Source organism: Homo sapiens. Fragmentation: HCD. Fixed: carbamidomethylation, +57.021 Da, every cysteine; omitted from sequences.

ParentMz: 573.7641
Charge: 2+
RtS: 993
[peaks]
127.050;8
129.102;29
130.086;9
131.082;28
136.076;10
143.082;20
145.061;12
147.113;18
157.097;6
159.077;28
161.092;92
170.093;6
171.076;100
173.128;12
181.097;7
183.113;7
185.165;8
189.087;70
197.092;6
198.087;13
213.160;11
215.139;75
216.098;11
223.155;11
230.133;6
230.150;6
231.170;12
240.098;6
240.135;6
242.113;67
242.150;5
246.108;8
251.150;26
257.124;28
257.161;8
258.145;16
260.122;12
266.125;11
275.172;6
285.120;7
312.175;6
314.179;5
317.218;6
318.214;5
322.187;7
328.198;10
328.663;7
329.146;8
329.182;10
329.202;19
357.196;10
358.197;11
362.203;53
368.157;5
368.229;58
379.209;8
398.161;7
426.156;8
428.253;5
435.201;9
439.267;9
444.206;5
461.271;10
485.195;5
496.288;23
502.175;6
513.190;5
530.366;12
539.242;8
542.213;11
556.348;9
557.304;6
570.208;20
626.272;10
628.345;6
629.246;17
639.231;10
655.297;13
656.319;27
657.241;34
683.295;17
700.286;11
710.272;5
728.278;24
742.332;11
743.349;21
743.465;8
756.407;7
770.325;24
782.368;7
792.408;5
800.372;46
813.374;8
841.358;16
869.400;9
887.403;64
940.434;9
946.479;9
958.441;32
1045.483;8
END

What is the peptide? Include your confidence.
TSASGSCGAHLV 0.99

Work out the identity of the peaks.
171.076 (b2-H2O) | 161.092 (a2) | 189.087 (b2) | 242.113 (b3-H2O) | 887.403 (y9) | 368.229 (y3) | 800.372 (y8) | 958.441 (y10) | 159.077 (internal SA) | 131.082 (internal SA-CO) | 656.319 (y6) | 251.150 (internal HL) | 496.288 (y5) | 743.349 (y7) | 198.087 (internal ASG-H2O) | 231.170 (y2) | 260.122 (b3) | 145.061 (internal SG) | 213.160 (y2-H2O) | 216.098 (internal ASG) | 223.155 (internal HL-CO) | 266.125 (internal GAH) | 869.400 (y9-H2O) | 435.201 (y9-H2O++) | 940.434 (y10-H2O) | 439.267 (y4) | 379.209 (internal GAHL) | 329.146 (b4-H2O) | 127.050 (internal SG-H2O) | 426.156 (internal CGAH) | 246.108 (internal SAS) | 1045.483 (y11) | 782.368 (y8-H2O) | 328.663 (y6++) | 322.187 (internal AHL) | 444.206 (y9++)

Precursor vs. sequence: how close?
The error is +0.1 ppm relative to the theoretical m/z of 573.7640.

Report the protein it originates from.
Lysosome-associated membrane glycoprotein 1 (LAMP1, P11279), residues 263 to 274.

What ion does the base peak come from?
The ion observed at m/z 171.076 is b2-H2O. It represents the first 2 residues (TS), charge 1+ after loss of water.